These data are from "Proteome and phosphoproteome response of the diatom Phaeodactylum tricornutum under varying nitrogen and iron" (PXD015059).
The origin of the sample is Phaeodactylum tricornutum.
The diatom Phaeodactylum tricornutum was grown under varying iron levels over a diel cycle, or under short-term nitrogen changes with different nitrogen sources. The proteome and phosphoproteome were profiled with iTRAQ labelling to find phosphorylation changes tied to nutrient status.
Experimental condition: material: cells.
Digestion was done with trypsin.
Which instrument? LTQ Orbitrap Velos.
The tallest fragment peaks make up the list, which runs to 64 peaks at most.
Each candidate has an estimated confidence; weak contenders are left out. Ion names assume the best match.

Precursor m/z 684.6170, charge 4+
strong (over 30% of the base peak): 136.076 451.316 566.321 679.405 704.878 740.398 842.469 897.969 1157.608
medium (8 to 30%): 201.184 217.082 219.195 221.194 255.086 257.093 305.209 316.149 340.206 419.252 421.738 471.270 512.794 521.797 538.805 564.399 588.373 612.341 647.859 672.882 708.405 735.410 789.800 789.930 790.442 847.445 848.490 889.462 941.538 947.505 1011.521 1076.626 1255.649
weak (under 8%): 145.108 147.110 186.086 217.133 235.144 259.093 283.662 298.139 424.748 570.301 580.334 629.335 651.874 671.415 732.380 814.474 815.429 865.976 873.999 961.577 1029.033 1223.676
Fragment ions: imm Y at 136.076 | internal AN at 186.086 | internal TD at 217.082 | internal VTD-H2O at 298.139 | cleaved tag at 305.209 | internal VTD at 316.149 | b1 at 419.252 | y4++ at 424.748 | y1 at 451.316 | y6++ at 538.805 | b2 at 566.321 | y2 at 588.373 | y7++ at 612.341 | y8++ at 647.859 | y3-CH4SO at 671.415 | y9-CH4SO++ at 672.882 | b3 at 679.405 | y9++ at 704.878 | y3 at 735.410 | y10++ at 740.398 | y11++ at 789.930 | a4 at 814.474 | b4 at 842.469 | y12++ at 847.445 | y4 at 848.490 | y13-NH3++ at 889.462 | y13++ at 897.969 | b5 at 941.538 | y14++ at 947.505 | y5 at 961.577 | y15++ at 1029.033 | b7 at 1157.608 | y7 at 1223.676
Rank 1: [iTRAQ8plex]-NFLYVTDVANAFDIIM[Oxidation]HK[iTRAQ8plex]
Probability correct: 99%
Formula: C112[13C]14H195N29[15N]2O34S
Monoisotopic mass: 2734.4614 Da
Mass error: -8.2 ppm
Share of listed intensity explained: 72%
Backbone bonds with an ion: 17 of 17
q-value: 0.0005
Observed mass: 2734.439 Da
Residues the ladder does not order: none